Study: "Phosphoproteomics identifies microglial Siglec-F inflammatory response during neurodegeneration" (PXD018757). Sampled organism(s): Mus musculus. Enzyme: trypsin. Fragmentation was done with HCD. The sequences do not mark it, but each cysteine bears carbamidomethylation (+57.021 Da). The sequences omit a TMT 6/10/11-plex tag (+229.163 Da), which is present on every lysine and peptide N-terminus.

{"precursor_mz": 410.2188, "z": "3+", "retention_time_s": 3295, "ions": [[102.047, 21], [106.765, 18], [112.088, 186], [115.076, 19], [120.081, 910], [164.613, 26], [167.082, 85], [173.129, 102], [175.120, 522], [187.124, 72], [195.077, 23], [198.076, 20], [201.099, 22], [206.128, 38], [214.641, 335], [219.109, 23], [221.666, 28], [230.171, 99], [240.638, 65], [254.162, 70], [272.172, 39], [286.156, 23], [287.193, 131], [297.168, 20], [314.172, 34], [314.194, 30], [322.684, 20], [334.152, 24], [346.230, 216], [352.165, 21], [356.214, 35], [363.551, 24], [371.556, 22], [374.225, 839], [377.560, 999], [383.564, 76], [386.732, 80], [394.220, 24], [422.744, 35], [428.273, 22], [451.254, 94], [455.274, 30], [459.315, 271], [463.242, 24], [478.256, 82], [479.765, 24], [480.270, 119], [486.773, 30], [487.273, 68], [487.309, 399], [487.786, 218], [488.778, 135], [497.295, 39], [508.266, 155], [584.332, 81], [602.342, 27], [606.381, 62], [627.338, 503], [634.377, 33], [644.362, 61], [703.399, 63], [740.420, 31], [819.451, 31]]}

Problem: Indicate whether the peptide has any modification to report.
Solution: Yes, namely phosphorylation on S5.

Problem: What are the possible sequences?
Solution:
- GSLFS[+79.9663]PRR	99%

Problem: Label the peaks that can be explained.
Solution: 377.560 precursor-H3PO4(3+), 120.081 F immonium, 374.225 b(2), 175.120 y(1), 487.309 b(3), 214.641 y(3)(2+), 459.315 a(3), 346.230 a(2), 112.088 R-NH3 immonium, 287.193 b(1), 230.171 whole tag, 254.162 internal-PR, 703.399 b(5)-H3PO4, 606.381 a(4), 644.362 y(5)-H3PO4, 497.295 y(4)-H3PO4, 206.128 y(3)-NH3(2+), 356.214 b(2)-H2O, 422.744 y(7)-H3PO4(2+), 634.377 b(4), 314.194 y(2)-NH3, 428.273 y(3), 322.684 y(5)-H3PO4(2+)

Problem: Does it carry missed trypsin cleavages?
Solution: 1 found, after R7.